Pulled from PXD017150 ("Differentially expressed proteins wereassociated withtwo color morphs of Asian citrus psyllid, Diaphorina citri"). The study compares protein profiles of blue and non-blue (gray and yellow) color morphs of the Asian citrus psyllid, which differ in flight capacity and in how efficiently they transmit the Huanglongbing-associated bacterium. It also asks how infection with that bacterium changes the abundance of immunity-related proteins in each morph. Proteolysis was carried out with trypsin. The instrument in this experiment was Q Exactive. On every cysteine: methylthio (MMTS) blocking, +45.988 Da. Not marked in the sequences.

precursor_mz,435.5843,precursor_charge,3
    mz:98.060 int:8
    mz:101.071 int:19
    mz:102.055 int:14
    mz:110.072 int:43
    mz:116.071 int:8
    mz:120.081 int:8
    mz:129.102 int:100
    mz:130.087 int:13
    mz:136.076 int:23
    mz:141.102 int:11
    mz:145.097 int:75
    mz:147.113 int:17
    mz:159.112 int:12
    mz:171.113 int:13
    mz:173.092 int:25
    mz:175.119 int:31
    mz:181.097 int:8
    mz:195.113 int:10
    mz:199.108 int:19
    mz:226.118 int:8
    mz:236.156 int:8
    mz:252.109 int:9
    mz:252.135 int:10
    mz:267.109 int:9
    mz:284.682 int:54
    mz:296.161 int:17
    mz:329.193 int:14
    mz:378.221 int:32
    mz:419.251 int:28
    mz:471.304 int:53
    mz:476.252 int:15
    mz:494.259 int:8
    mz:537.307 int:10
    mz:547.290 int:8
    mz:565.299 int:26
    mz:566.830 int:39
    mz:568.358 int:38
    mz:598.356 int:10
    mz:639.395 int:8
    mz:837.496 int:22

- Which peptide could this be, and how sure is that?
  TAPPTPTAPPAKR
Certainty: secure, 99%
Could also be: n/a

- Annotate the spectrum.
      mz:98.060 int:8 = ?
    mz:101.071 int:19 = ?
    mz:102.055 int:14 = ?
    mz:110.072 int:43 = ?
    mz:116.071 int:8 = ?
    mz:120.081 int:8 = ?
    mz:129.102 int:100 = ?
    mz:130.087 int:13 = ?
    mz:136.076 int:23 = ?
    mz:141.102 int:11 = ?
    mz:145.097 int:75 = a2
    mz:147.113 int:17 = ?
    mz:159.112 int:12 = ?
    mz:171.113 int:13 = int. PT-CO
    mz:173.092 int:25 = b2
    mz:175.119 int:31 = y1
    mz:181.097 int:8 = int. PT-H2O
    mz:195.113 int:10 = int. PP
    mz:199.108 int:19 = int. PT
    mz:226.118 int:8 = ?
    mz:236.156 int:8 = y4++
    mz:252.109 int:9 = ?
    mz:252.135 int:10 = b3-H2O
    mz:267.109 int:9 = ?
    mz:284.682 int:54 = y5++
    mz:296.161 int:17 = int. PPT
    mz:329.193 int:14 = ?
    mz:378.221 int:32 = y11+++
    mz:419.251 int:28 = y8++
    mz:471.304 int:53 = y4
    mz:476.252 int:15 = ?
    mz:494.259 int:8 = int. PPTPT
    mz:537.307 int:10 = a6
    mz:547.290 int:8 = b6-H2O
    mz:565.299 int:26 = b6
    mz:566.830 int:39 = y11++
    mz:568.358 int:38 = y5
    mz:598.356 int:10 = ?
    mz:639.395 int:8 = y6
    mz:837.496 int:22 = y8